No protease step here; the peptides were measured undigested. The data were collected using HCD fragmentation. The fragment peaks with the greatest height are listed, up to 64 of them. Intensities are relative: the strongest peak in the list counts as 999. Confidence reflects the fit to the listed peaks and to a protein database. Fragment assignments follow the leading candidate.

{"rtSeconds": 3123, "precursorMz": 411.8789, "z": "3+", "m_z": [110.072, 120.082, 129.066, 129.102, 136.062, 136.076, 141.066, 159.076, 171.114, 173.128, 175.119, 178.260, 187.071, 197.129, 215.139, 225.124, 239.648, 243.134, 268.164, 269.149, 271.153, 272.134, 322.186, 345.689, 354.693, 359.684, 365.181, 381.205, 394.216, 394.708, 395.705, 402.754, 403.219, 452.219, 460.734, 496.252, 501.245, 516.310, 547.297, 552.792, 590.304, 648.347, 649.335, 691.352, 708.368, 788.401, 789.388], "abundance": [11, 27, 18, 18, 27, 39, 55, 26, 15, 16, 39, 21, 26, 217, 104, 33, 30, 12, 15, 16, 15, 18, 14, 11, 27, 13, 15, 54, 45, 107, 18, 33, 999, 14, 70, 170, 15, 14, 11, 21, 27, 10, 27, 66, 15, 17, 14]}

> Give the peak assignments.
y1 175.119; y2 322.186; y3++ 239.648; y5++ 354.693; y6++ 403.219; y7++ 460.734; y8++ 496.252; y9++ 552.792; b2 243.134; y4-NH3 590.304; y5-NH3 691.352; y5-H2O++ 345.689; y6-NH3 788.401; y6-H2O++ 394.216; y6-NH3++ 394.708; y7-NH3++ 452.219; b2-H2O 225.124; a2 215.139; int AD-CO 159.076; int AD 187.071; imm. F 120.082

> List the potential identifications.
#1 ELADPTERFR 99%

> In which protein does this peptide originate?
E3 ubiquitin-protein ligase RNF187 (RNF187, Q5TA31), residues 203 to 212.